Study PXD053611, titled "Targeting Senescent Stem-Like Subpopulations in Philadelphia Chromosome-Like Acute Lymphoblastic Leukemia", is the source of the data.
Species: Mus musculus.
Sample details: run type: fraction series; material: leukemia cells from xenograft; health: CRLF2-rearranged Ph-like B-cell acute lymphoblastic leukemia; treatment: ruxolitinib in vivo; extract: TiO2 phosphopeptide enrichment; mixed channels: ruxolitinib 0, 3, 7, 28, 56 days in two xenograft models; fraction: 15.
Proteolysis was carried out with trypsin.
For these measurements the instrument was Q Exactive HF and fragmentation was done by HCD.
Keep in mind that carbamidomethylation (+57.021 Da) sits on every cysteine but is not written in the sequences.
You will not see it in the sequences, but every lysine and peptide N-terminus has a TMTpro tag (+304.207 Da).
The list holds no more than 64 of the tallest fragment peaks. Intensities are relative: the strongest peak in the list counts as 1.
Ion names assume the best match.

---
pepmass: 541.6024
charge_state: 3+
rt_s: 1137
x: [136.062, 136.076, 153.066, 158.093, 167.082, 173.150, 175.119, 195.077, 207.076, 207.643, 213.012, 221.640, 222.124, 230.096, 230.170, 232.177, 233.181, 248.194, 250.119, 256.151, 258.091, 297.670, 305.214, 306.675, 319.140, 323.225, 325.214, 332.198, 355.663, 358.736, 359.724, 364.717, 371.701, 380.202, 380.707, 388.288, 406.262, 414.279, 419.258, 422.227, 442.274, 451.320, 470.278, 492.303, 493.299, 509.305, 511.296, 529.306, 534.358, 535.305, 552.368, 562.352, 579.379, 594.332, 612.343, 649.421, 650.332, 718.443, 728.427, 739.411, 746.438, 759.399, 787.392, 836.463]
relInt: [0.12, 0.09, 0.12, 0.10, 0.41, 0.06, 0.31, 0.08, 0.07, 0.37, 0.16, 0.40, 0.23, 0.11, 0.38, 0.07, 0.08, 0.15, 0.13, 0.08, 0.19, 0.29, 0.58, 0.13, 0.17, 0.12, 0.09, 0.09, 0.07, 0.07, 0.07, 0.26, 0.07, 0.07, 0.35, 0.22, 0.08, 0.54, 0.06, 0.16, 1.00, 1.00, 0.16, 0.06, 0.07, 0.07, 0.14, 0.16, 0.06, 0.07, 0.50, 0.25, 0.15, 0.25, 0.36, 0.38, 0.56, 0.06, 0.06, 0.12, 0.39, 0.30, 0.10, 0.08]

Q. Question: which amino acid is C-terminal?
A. Residue: lysine (K).

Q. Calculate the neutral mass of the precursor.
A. The calculation (m/z − 1.00728) × 3 returns 1621.785 Da.

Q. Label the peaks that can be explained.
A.
ion	m/z
y1 +K	451.320
y2 +T	552.368
y3 +P	649.421
y3(2+)	325.214
b1 +H	442.274
b1(2+)	221.640
b2 +S	529.306
b3(2+) +T(ph)	355.663
y2-18	534.358
y4-98	718.443
y4-98(2+)	359.724
b2-18	511.296
b2-18(2+)	256.151
b3-98	612.343
b3-98(2+)	306.675
a1	414.279
tag ion	305.214

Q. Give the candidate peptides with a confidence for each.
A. HST(ph)PS(ph)PTK (confidence 90%); alternatively HS(ph)TPS(ph)PTK (confidence 5%)
The peaks do not settle the modification site.

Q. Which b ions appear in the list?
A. b1, b2 and b3.

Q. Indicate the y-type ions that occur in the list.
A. y1, y2 and y3.

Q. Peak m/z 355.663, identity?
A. The identity of the m/z 355.663 peak is b3(2+): the first 3 residues (HST), charge 2+.

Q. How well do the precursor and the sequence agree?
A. Compared with the calculated m/z (541.5994), the error amounts to +5.6 ppm.